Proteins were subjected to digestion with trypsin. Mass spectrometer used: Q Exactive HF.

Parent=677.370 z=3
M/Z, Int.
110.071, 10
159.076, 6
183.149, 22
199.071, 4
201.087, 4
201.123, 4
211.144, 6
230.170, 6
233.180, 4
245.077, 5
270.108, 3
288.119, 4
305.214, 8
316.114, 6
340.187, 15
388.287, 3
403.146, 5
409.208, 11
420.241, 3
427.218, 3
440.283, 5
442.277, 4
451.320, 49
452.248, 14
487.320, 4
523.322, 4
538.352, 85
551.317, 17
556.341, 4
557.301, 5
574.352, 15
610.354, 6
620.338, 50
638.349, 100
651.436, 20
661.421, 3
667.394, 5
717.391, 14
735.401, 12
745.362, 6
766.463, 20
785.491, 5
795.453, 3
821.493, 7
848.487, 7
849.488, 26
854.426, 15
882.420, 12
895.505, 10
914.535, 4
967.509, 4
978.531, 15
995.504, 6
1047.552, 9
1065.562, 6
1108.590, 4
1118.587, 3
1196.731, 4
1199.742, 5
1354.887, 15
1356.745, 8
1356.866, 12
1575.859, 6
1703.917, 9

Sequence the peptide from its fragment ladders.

A neutral mass of 2029.088 Da follows from the precursor at m/z 677.370 with charge 3+.

From the C-terminus, the y series, with water plus one proton (19.018) as its origin:
y1 451.320: +432.302 = K(+304.21)
y2 538.352: +87.032 = S
y3 651.436: +113.084 = L/I
y4 766.463: +115.027 = D
y5 895.505: +129.042 = E
Delta (MH+ - last y): 1134.59 = a gap, left open

b ladder (N-terminus first), start = proton (1.007):
b1 452.248: +451.241 = M(+15.99) with the terminal +304.21
b2 551.317: +99.069 = V
b3 638.349: +87.032 = S
b4 735.401: +97.052 = P
b5 848.487: +113.086 = L/I

The complement of y 895.505 lies 287.11 from b 848.487: tentatively T + W, order unknown

Sequence with mass gaps: [+304.2071]-M[+15.9949]VSPL[gap 287.11]EDLSK[+304.2071]. Read L as L or I.

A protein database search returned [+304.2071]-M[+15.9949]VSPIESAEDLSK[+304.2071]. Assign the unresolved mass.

Gap 287.11 -> ESA (287.112)
Total: 2029.090 Da calculated, 2029.088 Da from the precursor.

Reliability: 99%
Labelled peaks: int(SA) 159.076; int(PI-28) 183.149; int(AE) 201.087; int(LS) 201.123; int(PI) 211.144; int(ED) 245.077; int(ESA-18) 270.108; int(ESA) 288.119; cleaved tag 305.214; int(AED) 316.114; int(PIE) 340.187; int(SAED) 403.146; int(SPIE) 427.218; y1 451.320; b1 452.248; b2-64 487.320; a2 523.322; y2 538.352; b2 551.317; b3-64 574.352; a3 610.354; b3-18 620.338; b3 638.349; y3 651.436; b4-18 717.391; b4 735.401; y4 766.463; b5 848.487; y5 895.505